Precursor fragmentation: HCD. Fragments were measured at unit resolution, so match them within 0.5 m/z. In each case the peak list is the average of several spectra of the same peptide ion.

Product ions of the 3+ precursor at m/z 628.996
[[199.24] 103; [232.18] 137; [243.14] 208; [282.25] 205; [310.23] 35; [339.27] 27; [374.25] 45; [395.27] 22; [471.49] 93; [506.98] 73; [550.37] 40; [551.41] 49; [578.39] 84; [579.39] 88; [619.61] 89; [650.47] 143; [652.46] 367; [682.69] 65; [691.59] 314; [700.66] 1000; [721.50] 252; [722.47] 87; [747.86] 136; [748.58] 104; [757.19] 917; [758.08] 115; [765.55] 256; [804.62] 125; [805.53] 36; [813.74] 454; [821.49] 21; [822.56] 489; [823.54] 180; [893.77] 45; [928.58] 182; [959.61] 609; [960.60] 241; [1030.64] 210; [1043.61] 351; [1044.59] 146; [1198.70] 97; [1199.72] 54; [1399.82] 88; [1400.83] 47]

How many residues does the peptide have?
A total of 19 residues.

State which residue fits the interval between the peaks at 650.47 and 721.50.
The gap comes to 71.03. The residue that fits is alanine (A), residue mass 71.04.

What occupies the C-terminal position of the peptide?
Arginine (R)

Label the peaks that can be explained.
m/z 579.39: y5
m/z 650.47: y6
m/z 721.50: y7
m/z 822.56: y8
m/z 959.61: y9
m/z 1030.64: y10
m/z 551.41: y11++
m/z 1198.70: y12
m/z 1399.82: y15
m/z 700.66: y15++
m/z 757.19: y16++
m/z 813.74: y17++
m/z 893.77: y18++
m/z 471.49: y9-H2O++
m/z 506.98: y10-H2O++
m/z 619.61: y13-H2O++
m/z 691.59: y15-H2O++
m/z 243.14: b2-NH3
m/z 232.18: a2
m/z 804.62: y17-H2O++ or y8-H2O
m/z 722.47: y7 isotope
m/z 823.54: y8 isotope
m/z 960.60: y9 isotope
m/z 1199.72: y12 isotope
m/z 1400.83: y15 isotope

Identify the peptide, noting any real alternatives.
VC(cam)IIGSGPAAHTAAVYAAR
Estimated probability: 0.99
Next best: n/a

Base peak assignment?
At m/z 700.66 the ion is y15++, which denotes the last 15 residues (GSGPAAHTAAVYAAR), charge 2+.

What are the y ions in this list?
y5, y6, y7, y8, y9, y10, y11, y12, y15, y16, y17 and y18.

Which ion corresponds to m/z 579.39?
The ion y5 accounts for m/z 579.39: the last 5 residues (VYAAR), charge 1+.